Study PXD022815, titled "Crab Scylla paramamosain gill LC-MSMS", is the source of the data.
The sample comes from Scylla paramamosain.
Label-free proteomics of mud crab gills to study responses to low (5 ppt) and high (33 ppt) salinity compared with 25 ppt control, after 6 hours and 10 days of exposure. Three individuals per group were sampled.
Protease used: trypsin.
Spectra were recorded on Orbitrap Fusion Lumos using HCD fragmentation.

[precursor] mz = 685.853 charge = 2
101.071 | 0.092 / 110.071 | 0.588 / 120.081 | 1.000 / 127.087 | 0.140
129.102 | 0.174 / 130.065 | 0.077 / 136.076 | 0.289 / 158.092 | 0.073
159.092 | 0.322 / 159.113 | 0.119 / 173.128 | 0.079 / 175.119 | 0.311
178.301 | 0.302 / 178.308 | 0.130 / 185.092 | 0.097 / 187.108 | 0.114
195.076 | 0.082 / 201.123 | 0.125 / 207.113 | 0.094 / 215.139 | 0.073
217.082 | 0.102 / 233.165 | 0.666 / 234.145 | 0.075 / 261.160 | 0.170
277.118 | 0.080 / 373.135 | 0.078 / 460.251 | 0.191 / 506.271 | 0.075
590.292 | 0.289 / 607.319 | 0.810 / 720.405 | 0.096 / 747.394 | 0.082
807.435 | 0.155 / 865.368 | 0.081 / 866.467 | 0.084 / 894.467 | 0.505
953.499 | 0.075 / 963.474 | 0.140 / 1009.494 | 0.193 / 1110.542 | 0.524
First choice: FITDSSIPSTRF
Estimated probability: 99%
Mods: none; Molecular formula: C62H95N15O20; Calculated mass: 1369.6878 Da; Explained intensity: 56%; Bond coverage: 6 of 11; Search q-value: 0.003; Taxon: Scylla paramamosain; Specificity: one end was not made by the enzyme
Ion assignments: 607.319 y5, 720.405 y6, 807.435 y7, 894.467 y8, 1009.494 y9, 1110.542 y10, 261.160 b2, 590.292 y5-NH3, 233.165 a2, 173.128 internal SI-CO, 185.092 internal PS, 201.123 internal SI, 215.139 internal IT, 217.082 internal TD, 120.081 F immonium